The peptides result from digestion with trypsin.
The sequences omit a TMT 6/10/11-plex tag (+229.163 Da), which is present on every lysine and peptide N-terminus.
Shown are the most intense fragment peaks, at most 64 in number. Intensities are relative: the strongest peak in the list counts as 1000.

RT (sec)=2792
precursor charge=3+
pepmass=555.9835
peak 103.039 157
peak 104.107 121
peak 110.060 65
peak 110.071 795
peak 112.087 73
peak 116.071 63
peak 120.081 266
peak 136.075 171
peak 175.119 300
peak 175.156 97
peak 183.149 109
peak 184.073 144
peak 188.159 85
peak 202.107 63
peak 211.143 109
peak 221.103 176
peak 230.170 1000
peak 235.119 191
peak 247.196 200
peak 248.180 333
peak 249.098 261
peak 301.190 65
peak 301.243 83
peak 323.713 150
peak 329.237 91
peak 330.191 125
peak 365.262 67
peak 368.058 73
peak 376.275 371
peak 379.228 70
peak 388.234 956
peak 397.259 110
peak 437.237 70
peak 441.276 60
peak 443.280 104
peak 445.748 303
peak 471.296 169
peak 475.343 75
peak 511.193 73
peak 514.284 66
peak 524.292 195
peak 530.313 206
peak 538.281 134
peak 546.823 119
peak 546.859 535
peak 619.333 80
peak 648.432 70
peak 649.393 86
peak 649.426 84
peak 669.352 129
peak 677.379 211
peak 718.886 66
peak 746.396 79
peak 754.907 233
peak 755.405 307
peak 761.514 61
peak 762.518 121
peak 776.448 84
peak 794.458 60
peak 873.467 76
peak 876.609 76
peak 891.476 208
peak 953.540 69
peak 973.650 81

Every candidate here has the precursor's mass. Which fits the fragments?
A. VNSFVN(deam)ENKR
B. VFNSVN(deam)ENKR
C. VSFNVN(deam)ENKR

A, peptide VNSFVN(deam)ENKR.

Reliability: 98%
Interpreted peaks:
y1 175.119
y3^2 323.713
y4^2 388.234
y5^2 445.748
y9^2 669.352
b1 329.237
b2 443.280
b3 530.313
b4 677.379
b5 776.448
b6 891.476
y4-H2O^2 379.228
y5-NH3^2 437.237
b6-H2O 873.467
a1 301.243
immonium R-NH3 112.087
immonium F 120.081
intact tag 230.170